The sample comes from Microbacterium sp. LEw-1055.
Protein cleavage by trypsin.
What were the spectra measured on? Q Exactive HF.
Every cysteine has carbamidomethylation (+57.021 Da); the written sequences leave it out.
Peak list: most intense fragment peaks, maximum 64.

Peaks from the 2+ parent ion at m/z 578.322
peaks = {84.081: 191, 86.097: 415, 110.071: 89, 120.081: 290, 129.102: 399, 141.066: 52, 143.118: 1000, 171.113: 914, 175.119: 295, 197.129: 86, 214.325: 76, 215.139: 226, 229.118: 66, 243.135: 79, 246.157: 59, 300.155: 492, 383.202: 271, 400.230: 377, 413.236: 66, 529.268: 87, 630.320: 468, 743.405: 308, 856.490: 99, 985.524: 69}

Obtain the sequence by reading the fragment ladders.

The uncharged mass of the precursor at m/z 578.322 (2+) is 1154.629 Da.

The y ladder begins at 19.018 (water plus a proton) and is read from the C-terminus:
y1 175.119: +156.101 = R
y3 400.230: +225.111 = a gap, perhaps P + Q
y4 529.268: +129.038 = E
y5 630.320: +101.052 = T
y6 743.405: +113.085 = L/I
y7 856.490: +113.085 = L/I
y8 985.524: +129.034 = E
From the final y ion to the whole peptide (MH+): 170.11 = a gap, perhaps A + V, or G + L/I

b series, read from the N-terminus, beginning at a proton (1.007):
b2 171.113: +170.106 = a gap, perhaps A + V, or G + L/I
b3 300.155: +129.042 = E
b4 413.236: +113.081 = L/I

Result: {170.106}ELLTE{225.111}R, incomplete where a mass is shown. Leu and Ile weigh the same, so both are written L.

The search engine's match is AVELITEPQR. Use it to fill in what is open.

170.106 Da is AV, whose residues add up to 170.106.
225.111 Da is PQ, whose residues add up to 225.111.
The peptide's calculated mass is 1154.630 Da.

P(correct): 0.99
Interpreted peaks:
a2	143.118
b2	171.113
b3	300.155
y5	630.320
imm(L/I)	86.097
y3	400.230
y6	743.405
y1	175.119
y3-17	383.202
internal-IT	215.139
y7	856.490
y4	529.268
internal-IT-18	197.129
internal-EL	243.135
y8	985.524
internal-VE	229.118
b4	413.236